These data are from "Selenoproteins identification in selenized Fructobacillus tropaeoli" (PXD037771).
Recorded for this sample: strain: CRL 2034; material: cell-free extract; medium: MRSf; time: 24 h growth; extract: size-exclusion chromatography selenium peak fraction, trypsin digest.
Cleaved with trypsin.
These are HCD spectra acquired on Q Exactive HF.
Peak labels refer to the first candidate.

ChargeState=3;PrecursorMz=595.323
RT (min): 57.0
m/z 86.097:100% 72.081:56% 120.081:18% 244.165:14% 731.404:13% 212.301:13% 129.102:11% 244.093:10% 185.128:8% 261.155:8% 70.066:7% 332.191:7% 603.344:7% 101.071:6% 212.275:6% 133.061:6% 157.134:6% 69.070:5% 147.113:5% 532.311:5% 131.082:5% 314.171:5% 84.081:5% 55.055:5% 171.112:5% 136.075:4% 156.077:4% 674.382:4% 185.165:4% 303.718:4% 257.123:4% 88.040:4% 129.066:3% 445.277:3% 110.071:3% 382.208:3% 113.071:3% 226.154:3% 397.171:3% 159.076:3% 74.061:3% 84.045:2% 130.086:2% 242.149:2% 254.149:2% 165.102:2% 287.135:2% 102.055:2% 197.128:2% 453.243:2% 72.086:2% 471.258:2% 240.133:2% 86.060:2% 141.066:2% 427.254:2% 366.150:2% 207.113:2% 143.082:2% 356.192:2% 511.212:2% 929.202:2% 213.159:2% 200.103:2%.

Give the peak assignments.
86.097 imm L/I, 72.081 imm V, 731.404 y8, 129.102 y1-H2O, 244.093 internal DAG, 185.128 b2, 261.155 y2, 332.191 y3, 603.344 y6, 101.071 internal AG-CO, 157.134 a2, 147.113 y1, 532.311 y5, 131.082 y2++, 314.171 b3, 84.081 imm K-NH3, 171.112 internal LG, 674.382 y7, 185.165 internal VI-CO, 88.040 imm D, 129.066 internal AG, 445.277 y4, 159.076 internal AS, 74.061 y1++, 84.045 imm E-H2O, 130.086 y1-NH3, 242.149 internal IGA, 287.135 internal GAAS, 102.055 imm E, 141.066 internal AS-H2O, 427.254 b4, 143.082 internal AA, 213.159 internal VI, 200.103 internal GAA

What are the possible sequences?
LAELGNDAGVIGAASLANK
Estimated probability: 0.99

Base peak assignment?
The ion at m/z 86.097 is imm L/I, corresponding to the immonium ion of leucine or isoleucine.

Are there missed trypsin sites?
There are none.

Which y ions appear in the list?
y1, y2, y3, y4, y5, y6, y7 and y8.

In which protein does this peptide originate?
Glucokinase (FTRO_0030260, A0A3F3H0D9), residues 301 to 319.